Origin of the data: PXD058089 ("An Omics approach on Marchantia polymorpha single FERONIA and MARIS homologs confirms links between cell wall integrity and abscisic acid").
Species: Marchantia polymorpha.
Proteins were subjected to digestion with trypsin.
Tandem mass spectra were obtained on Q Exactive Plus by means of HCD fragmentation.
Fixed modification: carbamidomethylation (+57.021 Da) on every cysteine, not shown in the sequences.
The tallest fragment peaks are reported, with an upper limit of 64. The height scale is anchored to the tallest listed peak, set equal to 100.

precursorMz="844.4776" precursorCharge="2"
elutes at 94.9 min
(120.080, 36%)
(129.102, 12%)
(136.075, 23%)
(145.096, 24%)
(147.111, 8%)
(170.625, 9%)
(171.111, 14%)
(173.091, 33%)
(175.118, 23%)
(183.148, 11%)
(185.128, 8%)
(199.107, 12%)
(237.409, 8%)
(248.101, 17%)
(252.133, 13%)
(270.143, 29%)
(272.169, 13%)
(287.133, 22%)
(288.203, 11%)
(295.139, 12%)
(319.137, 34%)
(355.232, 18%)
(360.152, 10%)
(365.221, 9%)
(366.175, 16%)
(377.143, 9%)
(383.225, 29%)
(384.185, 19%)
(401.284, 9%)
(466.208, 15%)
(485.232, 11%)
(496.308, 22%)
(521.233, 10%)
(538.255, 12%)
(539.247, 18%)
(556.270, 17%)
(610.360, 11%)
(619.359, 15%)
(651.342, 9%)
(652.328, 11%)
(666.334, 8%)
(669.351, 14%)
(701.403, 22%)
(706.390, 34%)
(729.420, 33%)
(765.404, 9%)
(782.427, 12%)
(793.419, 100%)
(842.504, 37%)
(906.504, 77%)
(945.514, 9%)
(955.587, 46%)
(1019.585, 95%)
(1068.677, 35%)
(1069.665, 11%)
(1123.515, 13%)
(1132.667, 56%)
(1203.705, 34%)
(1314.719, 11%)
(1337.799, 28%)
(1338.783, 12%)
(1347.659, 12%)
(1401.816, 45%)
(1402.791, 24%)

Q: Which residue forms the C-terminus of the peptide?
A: Arginine [R].

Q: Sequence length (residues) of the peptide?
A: The peptide is 16 residues long.

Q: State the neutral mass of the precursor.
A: By the relation M = (m/z − 1.00728) × 2, M is 1686.941 Da.

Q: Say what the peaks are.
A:
175.118: y1
288.203: y2
401.284: y3
619.359: y5
706.390: y6
793.419: y7
906.504: y8
1019.585: y9
1132.667: y10
1203.705: y11
1401.816: y13
701.403: y13++
173.091: b2
287.133: b3
384.185: b4
485.232: b5
556.270: b6
669.351: b7
729.420: y7-CH4SO
842.504: y8-CH4SO
955.587: y9-CH4SO
1068.677: y10-CH4SO
1337.799: y13-CH4SO
366.175: b4-H2O
538.255: b6-H2O
539.247: b6-NH3
651.342: b7-H2O
652.328: b7-NH3
765.404: b8-NH3
145.096: a2
171.111: internal PT-CO
185.128: internal AI
199.107: internal PT
252.133: internal PTA-H2O
270.143: internal PTA
383.225: internal PTAI
496.308: internal PTAIL

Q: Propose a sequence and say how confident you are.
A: TANPTAILLSSAM[Oxidation]LLR (confidence 99%)

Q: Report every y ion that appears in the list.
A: y1, y2, y3, y5, y6, y7, y8, y9, y10, y11 and y13.

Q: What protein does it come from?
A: Isopropylmalate dehydrogenase-like domain-containing protein (AXG93_1913s1520, A0A176WIK8), residues 327 to 342.